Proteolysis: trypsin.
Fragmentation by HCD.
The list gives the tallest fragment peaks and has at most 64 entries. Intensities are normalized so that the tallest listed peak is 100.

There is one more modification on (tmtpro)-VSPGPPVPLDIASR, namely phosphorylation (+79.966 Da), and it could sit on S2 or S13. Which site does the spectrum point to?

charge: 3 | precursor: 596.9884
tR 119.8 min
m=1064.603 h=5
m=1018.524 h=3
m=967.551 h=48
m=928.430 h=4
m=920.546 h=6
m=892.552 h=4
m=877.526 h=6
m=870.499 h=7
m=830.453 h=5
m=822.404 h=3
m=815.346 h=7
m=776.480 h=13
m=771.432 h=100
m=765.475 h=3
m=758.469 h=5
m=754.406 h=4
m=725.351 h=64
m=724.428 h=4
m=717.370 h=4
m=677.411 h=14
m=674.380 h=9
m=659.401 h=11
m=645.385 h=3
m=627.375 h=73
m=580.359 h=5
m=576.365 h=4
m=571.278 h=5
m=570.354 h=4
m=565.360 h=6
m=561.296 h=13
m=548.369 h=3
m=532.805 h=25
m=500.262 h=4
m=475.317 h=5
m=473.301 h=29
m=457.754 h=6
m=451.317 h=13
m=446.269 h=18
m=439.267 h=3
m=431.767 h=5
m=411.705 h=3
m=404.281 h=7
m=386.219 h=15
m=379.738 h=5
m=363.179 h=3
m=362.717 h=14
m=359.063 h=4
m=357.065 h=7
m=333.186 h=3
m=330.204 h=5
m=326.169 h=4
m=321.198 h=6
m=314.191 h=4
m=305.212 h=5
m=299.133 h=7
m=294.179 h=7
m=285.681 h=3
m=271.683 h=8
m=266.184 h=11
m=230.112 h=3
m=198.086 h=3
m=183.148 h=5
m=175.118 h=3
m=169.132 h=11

The residue carrying it is S2: (tmtpro)-VS(ph)PGPPVPLDIASR. For b4 at 725.351, y7 at 771.432 and y9 at 967.551, S2 gives a match and placement on S13 gives none.

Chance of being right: 99%
Peak labels:
mz,ion
175.118,y1
333.186,y3
446.269,y4
561.296,y5
674.380,y6
771.432,y7
386.219,y7^2
870.499,y8
967.551,y9
1064.603,y10
532.805,y10^2
404.281,b1
571.278,b2
725.351,b4
822.404,b5
1018.524,b7
754.406,y7-NH3
473.301,b2-H3PO4
570.354,b3-H3PO4
627.375,b4-H3PO4
724.428,b5-H3PO4
920.546,b7-H3PO4
294.179,internal PPV
326.169,internal PLD
305.212,tag ion